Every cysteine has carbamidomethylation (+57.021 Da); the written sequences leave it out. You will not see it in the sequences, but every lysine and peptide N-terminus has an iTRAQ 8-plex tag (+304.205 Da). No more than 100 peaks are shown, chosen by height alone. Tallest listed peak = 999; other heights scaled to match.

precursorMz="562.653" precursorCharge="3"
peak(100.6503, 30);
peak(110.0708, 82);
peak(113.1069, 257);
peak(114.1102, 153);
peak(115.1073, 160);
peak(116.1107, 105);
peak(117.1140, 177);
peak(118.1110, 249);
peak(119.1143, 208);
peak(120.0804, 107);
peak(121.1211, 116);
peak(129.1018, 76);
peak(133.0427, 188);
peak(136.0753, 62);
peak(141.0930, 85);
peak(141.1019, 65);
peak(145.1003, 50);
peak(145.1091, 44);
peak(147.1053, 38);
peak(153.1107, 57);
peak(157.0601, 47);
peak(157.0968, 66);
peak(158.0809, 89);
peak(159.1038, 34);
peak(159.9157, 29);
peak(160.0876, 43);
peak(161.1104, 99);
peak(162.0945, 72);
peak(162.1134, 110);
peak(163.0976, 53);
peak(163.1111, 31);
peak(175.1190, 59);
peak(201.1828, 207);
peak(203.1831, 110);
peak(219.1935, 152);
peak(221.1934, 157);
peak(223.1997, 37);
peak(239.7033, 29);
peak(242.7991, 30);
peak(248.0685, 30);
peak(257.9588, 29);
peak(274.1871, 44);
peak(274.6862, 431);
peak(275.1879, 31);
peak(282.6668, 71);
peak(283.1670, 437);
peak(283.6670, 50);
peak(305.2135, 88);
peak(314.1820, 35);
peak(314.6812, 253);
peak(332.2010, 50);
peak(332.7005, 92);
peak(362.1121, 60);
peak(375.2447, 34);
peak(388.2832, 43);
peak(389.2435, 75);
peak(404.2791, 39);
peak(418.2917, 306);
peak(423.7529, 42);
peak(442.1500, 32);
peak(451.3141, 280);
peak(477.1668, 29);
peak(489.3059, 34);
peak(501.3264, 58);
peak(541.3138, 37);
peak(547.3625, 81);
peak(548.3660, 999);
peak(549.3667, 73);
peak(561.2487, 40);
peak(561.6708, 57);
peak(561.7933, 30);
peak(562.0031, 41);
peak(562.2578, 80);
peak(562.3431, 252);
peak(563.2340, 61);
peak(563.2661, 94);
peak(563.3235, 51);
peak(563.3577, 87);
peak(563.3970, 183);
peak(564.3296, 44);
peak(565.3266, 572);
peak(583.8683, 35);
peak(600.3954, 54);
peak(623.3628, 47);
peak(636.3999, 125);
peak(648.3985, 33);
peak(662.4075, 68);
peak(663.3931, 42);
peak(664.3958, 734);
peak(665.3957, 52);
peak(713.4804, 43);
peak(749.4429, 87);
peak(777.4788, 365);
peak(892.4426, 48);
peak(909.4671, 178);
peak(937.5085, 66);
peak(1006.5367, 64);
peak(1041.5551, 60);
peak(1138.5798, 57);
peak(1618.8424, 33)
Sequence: IM[+15.9949]VICSNPK
Estimated confidence: 99%
Modified residues: oxidation on M2
Molecular formula: C59[13C]14H128N18[15N]2O20S2
Matched intensity: 57%
Residues whose order the peaks leave open: none
Fragment annotation: 113.1069 -> reporter ion, 114.1102 -> reporter ion, 115.1073 -> reporter ion, 116.1107 -> reporter ion, 117.1140 -> reporter ion, 118.1110 -> reporter ion, 119.1143 -> reporter ion, 121.1211 -> reporter ion, 133.0427 -> immonium C(cam), 248.0685 -> int CS, 274.6862 -> y2++, 275.1879 -> y2++ isotope, 305.2135 -> cleaved tag, 362.1121 -> int CSN, 418.2917 -> b1, 451.3141 -> y1, 501.3264 -> b2-CH4SO, 541.3138 -> parent-CH4SO+++, 548.3660 -> y2, 549.3667 -> y2 isotope, 565.3266 -> b2, 600.3954 -> b3-CH4SO, 636.3999 -> a3, 662.4075 -> y3, 664.3958 -> b3, 665.3957 -> b3 isotope, 713.4804 -> b4-CH4SO, 749.4429 -> y4, 777.4788 -> b4, 892.4426 -> y5-NH3, 909.4671 -> y5, 937.5085 -> b5, 1006.5367 -> b6-H2O, 1138.5798 -> b7

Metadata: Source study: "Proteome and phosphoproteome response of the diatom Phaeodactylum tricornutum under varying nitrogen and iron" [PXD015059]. Organism: Phaeodactylum tricornutum. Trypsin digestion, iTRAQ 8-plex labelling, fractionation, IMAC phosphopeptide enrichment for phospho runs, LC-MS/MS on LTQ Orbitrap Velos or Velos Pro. Sample conditions: material: cells; fraction: fraction 4. Tandem mass spectra were obtained on LTQ Orbitrap Velos.